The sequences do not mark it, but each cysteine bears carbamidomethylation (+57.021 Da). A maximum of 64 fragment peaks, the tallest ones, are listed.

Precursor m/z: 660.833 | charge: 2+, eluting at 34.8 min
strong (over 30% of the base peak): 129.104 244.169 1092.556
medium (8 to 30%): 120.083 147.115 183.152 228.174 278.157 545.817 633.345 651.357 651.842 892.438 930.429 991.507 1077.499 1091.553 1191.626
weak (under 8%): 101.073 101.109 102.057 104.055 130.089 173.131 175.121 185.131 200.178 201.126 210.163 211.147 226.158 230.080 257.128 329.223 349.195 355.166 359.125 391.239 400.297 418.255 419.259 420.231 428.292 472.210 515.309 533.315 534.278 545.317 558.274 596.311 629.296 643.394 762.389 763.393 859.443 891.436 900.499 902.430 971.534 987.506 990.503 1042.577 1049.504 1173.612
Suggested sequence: ELRDDTAEFPK
Reliability: 99%
Could also be: none
Intensity explained: 47%
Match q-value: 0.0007
Protein: Glycosyltransferase family 2 protein (CKN69_00245, A0A2R7ZXP6)
Residues: 163-173
Annotated peaks: 101.109: imm. K; 102.057: a1; 120.083: imm. F; 129.104: y1-H2O; 130.089: y1-NH3; 147.115: y1; 226.158: y2-H2O; 244.169: y2; 391.239: y3; 596.311: y10²⁺; 629.296: b5; 902.430: a8; 930.429: b8; 1049.504: a9; 1077.499: b9; 1173.612: y10-H2O; 1191.626: y10
Further peaks fit a co-eluting peptide: KVTVEEVNAAMK, 2+, precursor 659.87. Ions: 228.174: b2; 278.157: y2; 329.223: b3; 349.195: y3; 420.231: y4; 428.292: b4; 534.278: y5; 633.345: y6; 762.389: y7; 891.436: y8; 990.503: y9; 1091.553: y10

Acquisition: Recorded for this sample: material: bacterial cells; medium: meat simulation medium; time: exponential growth phase. Peptides were generated by digestion with trypsin. Instrument used: Q Exactive HF-X. Fragmentation used: HCD.